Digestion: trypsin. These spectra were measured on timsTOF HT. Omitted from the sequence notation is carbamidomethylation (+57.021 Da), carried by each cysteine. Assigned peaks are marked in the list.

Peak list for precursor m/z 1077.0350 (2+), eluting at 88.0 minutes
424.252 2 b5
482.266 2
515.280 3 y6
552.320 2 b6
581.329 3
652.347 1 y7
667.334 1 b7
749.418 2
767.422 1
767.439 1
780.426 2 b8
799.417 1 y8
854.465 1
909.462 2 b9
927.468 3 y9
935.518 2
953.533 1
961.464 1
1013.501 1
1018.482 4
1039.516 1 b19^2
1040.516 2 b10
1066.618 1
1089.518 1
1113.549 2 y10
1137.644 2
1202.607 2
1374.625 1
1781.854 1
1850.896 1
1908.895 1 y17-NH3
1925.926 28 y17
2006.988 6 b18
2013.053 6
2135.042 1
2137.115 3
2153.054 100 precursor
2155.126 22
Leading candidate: AGVPVQDIEMWQFHPTGIAG (prob. 99%)
Mods: none
Chemical formula: C98H145N25O28S
Precursor mass error: +6.6 ppm
Share of listed intensity explained: 72%
Backbone bonds with an ion: 13 of 19